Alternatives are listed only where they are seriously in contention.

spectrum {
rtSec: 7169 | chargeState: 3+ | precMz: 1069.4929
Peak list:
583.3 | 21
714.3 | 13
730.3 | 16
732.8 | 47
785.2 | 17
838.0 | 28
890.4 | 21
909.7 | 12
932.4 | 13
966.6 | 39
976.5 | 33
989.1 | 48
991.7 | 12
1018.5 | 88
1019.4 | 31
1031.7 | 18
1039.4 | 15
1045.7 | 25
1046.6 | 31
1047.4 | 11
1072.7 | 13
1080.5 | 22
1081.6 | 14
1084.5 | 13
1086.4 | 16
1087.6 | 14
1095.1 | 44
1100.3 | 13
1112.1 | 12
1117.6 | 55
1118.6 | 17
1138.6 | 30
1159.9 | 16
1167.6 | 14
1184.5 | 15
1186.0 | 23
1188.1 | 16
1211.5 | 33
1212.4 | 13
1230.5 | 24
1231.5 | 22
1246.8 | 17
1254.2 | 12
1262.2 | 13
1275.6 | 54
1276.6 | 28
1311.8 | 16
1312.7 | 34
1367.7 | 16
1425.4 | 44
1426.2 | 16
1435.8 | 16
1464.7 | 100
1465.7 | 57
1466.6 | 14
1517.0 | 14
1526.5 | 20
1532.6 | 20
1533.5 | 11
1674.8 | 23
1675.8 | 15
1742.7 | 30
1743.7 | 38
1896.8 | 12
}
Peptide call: (tmt)-GAPQFC(cam)QPC(cam)PC(cam)PLPHLANFAESC(cam)YR (confidence 0.99)
Modifications: a TMT 6/10/11-plex tag on the N-terminus, carbamidomethylation on C6, carbamidomethylation on C9, carbamidomethylation on C11 and carbamidomethylation on C23
Calculated mass: 3205.4557 Da
Intensity explained: 71%
Backbone bonds with an ion: 15 of 24
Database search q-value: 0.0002
Source protein: Laminin subunit alpha-4 (LAMA4, Q16363)
Position in protein: 124-148
Taxon: Homo sapiens
Stretches of unproven order: G1-A2, P3-Q4, F5-C6, P8-C9, P10-C11, P12-L13, A17-N18, S22-Y24
Ions assigned:
583.3: b4+
714.3: y5+
730.3: b5+ or y18+++
732.8: y12++
785.2: y6+
838.0: y14++
890.4: b6+
932.4: y7+
966.6: y16++
989.1: b15++
1018.5: b7+
1019.4: b7+ isotope
1045.7: b16++
1046.6: y17++ or y8+
1095.1: y18++
1117.6: y9+
1118.6: y9+ isotope
1211.5: b19++
1230.5: y10+
1231.5: y10+ isotope
1275.6: b9+
1276.6: b9+ isotope
1311.8: b21++
1312.7: y21++
1367.7: y11+
1425.4: y23++
1464.7: y12+
1465.7: y12+ isotope
1517.0: b24++
1532.6: b11+
1533.5: b11+ isotope
1674.8: y14+
1675.8: y14+ isotope
1742.7: b13+
1743.7: b13+ isotope

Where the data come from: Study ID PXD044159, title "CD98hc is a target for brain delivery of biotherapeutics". Sample source (organism): Homo sapiens. Enzymatic digestion was performed using trypsin. The peptide ions were fragmented by CID; the mass spectrometer was Orbitrap Fusion. Fragment masses are of low resolution, good to about 0.5 m/z.